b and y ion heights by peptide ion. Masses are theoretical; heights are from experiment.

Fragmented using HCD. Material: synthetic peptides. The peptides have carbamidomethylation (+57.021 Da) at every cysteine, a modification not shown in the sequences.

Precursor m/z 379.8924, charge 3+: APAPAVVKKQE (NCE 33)
148.060 (24) y1
169.097 (60) b2
240.134 (20) b3
276.119 (6) y2
316.192 (5) y5++
337.187 (22) b4
401.245 (11) y7++
404.214 (15) y3
449.771 (100) y8++
485.290 (33) y9++
532.309 (23) y4
631.377 (26) y5
730.446 (17) y6
801.483 (16) y7
898.536 (11) y8

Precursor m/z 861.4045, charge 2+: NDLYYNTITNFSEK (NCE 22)
147.113 (4) y1
230.077 (31) b2
276.155 (4) y2
343.161 (100) b3
363.187 (16) y3
506.225 (43) b4
510.256 (9) y4
608.796 (2) y10++
624.299 (13) y5
669.288 (15) b5
690.328 (4) y11++
725.346 (38) y6
746.870 (10) y12++
783.331 (6) b6
804.383 (2) y13++
838.430 (18) y7
884.378 (6) b7
939.478 (22) y8
997.463 (4) b8
1053.521 (52) y9
1098.510 (3) b9
1216.584 (83) y10
1359.622 (4) b11
1379.648 (54) y11
1492.732 (6) y12
1575.696 (1) b13

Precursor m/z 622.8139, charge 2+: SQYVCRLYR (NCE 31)
175.119 (77) y1
216.098 (100) b2
338.182 (13) y2
379.161 (40) b3
384.203 (2) y5++
433.737 (6) y6++
451.266 (16) y3
478.230 (4) b4
515.269 (14) y7++
579.298 (10) y8++
607.367 (3) y4
767.398 (6) y5
794.361 (14) b6
866.466 (5) y6
907.445 (14) b7
1029.530 (7) y7
1070.509 (42) b8

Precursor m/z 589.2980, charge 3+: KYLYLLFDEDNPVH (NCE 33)
156.077 (94) y1
176.603 (2) y3++
233.624 (2) y4++
255.145 (10) y2
292.166 (6) b2
341.202 (1) b5++
352.198 (90) y3
405.250 (25) b3
413.172 (2) y7++
466.241 (28) y4
486.707 (10) y8++
568.313 (38) b4
581.268 (39) y5
681.397 (100) b5
710.310 (33) y6
794.481 (71) b6
825.337 (68) y7
941.549 (5) b7
972.406 (32) y8
1056.576 (5) b8
1085.490 (3) y9

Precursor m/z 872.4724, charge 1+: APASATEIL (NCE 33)
132.102 (5) y1
169.097 (80) b2
240.134 (43) b3
245.186 (15) y2
327.166 (100) b4
398.203 (45) b5
499.251 (27) b6
628.294 (86) b7
741.378 (18) b8
801.435 (6) y8

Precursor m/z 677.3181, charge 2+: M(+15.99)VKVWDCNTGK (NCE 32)
147.113 (28) y1
204.134 (31) y2
247.111 (34) b2
305.182 (19) y3
375.206 (16) b3
388.194 (2) b6++
419.225 (11) y4
474.274 (30) b4
490.219 (3) y8++
554.266 (43) y9++
579.255 (50) y5
603.800 (5) y10++
660.354 (7) b5
694.282 (37) y6
775.381 (14) b6
880.362 (100) y7
935.411 (5) b7
979.430 (80) y8
1049.454 (5) b8
1107.525 (44) y9
1150.502 (3) b9
1206.594 (4) y10
1207.523 (5) b10

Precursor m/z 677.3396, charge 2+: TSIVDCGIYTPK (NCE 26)
147.113 (2) y1
189.087 (20) b2
244.166 (29) y2
302.171 (28) b3
345.213 (21) y3
401.239 (10) b4
477.223 (1) y8++
508.277 (11) y4
516.266 (4) b5
526.758 (5) y9++
583.300 (13) y10++
621.361 (3) y5
626.816 (2) y11++
678.382 (14) y6
733.319 (1) b7
838.413 (26) y7
846.403 (3) b8
953.440 (100) y8
1009.466 (2) b9
1052.508 (90) y9
1110.514 (2) b10
1165.592 (18) y10
1252.624 (2) y11

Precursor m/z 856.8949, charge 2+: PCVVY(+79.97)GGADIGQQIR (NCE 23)
175.119 (22) y1
258.091 (72) b2
288.203 (5) y2
357.159 (92) b3
416.262 (8) y3
456.228 (63) b4
601.342 (69) y5
699.257 (57) b5
714.426 (50) y6
728.353 (9) y13++
756.279 (9) b6
808.369 (31) y14++
829.453 (15) y7
884.337 (19) b8
900.490 (19) y8
957.511 (23) y9
999.364 (34) b9
1014.533 (100) y10
1112.448 (28) b10
1257.562 (91) y11
1356.631 (93) y12
1455.699 (37) y13
1538.671 (7) b14

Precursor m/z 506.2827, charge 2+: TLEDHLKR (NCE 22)
175.119 (63) y1
215.139 (43) b2
303.214 (12) y2
344.182 (15) b3
399.217 (64) y6++
416.298 (8) y3
455.759 (25) y7++
459.209 (33) b4
553.357 (46) y4
668.384 (35) y5
709.352 (24) b6
797.426 (100) y6
837.446 (24) b7

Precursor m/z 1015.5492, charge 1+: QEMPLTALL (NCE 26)
245.186 (3) y2
258.108 (11) b2
389.149 (25) b3
417.271 (4) y4
486.202 (4) b4
599.286 (13) b5
627.408 (100) y6
700.333 (19) b6
758.448 (21) y7
771.371 (45) b7
884.455 (44) b8

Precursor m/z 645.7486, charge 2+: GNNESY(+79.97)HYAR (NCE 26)
172.072 (11) b2
175.119 (22) y1
246.156 (8) y2
409.219 (20) y3
415.157 (11) b4
503.195 (6) y7++
546.278 (9) y4
560.216 (100) y8++
617.238 (8) y9++
789.308 (24) y5
876.340 (71) y6
882.278 (7) b7
1005.383 (24) y7
1116.378 (10) b9
1119.426 (7) y8

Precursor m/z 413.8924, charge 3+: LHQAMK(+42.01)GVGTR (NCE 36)
175.119 (26) y1
251.150 (63) b2
276.167 (5) y2
333.188 (62) y3
376.200 (1) b6++
379.209 (51) b3
432.257 (23) y4
450.246 (32) b4
454.245 (6) b8++
489.278 (100) y5
581.286 (14) b5
659.383 (18) y6
751.392 (1) b6
790.424 (1) y7
808.413 (3) b7

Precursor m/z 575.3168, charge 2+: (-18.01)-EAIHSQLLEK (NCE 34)
147.113 (69) y1
276.155 (44) y2
324.659 (3) b6++
381.201 (2) b7++
389.239 (21) y3
427.740 (48) y7++
433.219 (37) b4
484.282 (8) y8++
502.324 (8) y4
520.251 (24) b5
648.310 (68) b6
717.414 (46) y6
761.394 (100) b7
854.473 (14) y7
874.478 (39) b8
1003.521 (23) b9

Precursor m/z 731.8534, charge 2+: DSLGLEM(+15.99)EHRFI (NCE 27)
132.102 (2) y1
203.066 (19) b2
279.170 (14) y2
316.150 (11) b3
373.172 (59) b4
424.708 (2) y6++
435.271 (59) y3
486.256 (19) b5
489.229 (11) y7++
545.771 (24) y8++
572.330 (48) y4
574.282 (100) y9++
592.772 (71) b10++
615.298 (15) b6
630.824 (80) y10++
666.306 (68) b11++
674.340 (82) y11++
701.373 (25) y5
762.334 (4) b7
848.408 (38) y6
891.376 (7) b8
977.451 (61) y7
1028.435 (15) b9
1090.535 (17) y8
1147.556 (50) y9
1184.536 (6) b10
1260.641 (2) y10